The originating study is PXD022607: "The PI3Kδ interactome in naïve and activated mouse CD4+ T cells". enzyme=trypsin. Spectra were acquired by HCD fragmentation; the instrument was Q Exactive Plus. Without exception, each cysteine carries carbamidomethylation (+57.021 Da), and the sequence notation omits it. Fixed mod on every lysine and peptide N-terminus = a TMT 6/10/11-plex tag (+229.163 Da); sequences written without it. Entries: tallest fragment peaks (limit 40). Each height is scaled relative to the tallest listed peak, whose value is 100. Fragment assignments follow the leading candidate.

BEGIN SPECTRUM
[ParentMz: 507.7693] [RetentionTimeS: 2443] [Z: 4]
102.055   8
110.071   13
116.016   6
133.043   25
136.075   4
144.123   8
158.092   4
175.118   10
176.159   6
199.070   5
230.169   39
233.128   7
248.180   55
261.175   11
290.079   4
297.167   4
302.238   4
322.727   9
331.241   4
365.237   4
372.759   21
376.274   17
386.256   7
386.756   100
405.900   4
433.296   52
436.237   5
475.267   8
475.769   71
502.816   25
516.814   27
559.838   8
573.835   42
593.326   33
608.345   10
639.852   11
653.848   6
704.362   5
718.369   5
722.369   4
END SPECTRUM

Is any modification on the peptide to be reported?
No, there is none to report.

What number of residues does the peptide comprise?
Its length is 11 residues.

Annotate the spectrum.
102.055 = immonium E; 133.043 = immonium C(cam); 136.075 = immonium Y; 230.169 = tag ion; 290.079 = int CE; 297.167 = y3(2+); 322.727 = b2(2+); 376.274 = y1; 386.756 = b3(2+); 433.296 = y2; 516.814 = b5(2+); 573.835 = b6(2+); 593.326 = y3; 653.848 = b7(2+); 704.362 = y4-H2O; 718.369 = b8(2+); 722.369 = y4

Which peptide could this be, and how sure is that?
- GKQPYNCECGK (prob. 99%)

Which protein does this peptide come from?
Zinc finger protein 62 (Zfp62, Q8C827), residues 799 to 809.

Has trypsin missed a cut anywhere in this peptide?
1 missed, following K2.

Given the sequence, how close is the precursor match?
The expected m/z is 507.7707, making the error -2.8 ppm.